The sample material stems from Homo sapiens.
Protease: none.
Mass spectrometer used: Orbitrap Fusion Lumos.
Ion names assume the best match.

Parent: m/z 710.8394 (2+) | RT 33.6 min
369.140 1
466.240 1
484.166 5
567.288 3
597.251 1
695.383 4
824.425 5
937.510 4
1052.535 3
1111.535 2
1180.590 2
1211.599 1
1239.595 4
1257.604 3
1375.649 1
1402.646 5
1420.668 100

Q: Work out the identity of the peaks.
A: 1420.668 parent+, 484.166 b4+, 824.425 y6+, 937.510 y7+, 695.383 y5+, 1239.595 b10+, 567.288 y4+, 1052.535 y8+, 1111.535 b9+, 1180.590 y9+, 369.140 b3+, 466.240 y3+, 597.251 b5+, 1211.599 a10+

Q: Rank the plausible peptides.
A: (pyro)-QEQDLEKTRQY, confident, 99%

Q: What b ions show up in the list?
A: b3, b4, b5, b9 and b10.